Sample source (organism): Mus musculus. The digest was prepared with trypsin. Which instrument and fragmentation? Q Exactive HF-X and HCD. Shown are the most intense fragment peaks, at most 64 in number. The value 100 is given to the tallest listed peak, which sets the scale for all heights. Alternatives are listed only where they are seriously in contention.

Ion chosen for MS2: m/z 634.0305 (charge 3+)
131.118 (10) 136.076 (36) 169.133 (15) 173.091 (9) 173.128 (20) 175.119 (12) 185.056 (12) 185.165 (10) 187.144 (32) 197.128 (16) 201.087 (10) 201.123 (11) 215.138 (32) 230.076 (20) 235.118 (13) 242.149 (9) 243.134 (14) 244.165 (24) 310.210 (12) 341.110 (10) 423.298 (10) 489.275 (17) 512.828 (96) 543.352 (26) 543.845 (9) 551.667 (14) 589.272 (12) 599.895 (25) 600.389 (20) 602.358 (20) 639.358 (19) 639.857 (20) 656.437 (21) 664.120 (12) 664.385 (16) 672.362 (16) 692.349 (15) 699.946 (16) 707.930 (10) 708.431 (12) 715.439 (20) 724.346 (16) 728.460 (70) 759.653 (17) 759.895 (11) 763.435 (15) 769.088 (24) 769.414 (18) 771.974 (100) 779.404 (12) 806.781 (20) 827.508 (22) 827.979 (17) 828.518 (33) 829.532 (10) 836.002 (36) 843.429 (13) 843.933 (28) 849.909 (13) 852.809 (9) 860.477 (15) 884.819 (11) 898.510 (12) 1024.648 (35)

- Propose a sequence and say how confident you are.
  DNQSGSLLFIGRLVRPK
Probability: 0.99

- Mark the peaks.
  b2 at 230.076, y2 at 244.165, b3-NH3 at 341.110, y9²⁺ at 543.352, y10²⁺ at 599.895, y11²⁺ at 656.437, y12²⁺ at 699.946, y13²⁺ at 728.460, y14²⁺ at 771.974, y15-NH3²⁺ at 827.508, y15²⁺ at 836.002

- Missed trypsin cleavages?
  1, located after R12.

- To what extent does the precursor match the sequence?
  With a calculated m/z of 634.0303, the error comes to +0.3 ppm.

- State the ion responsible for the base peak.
  mz=771.974; ion=y14²⁺; description=the last 14 residues (SGSLLFIGRLVRPK), charge 2+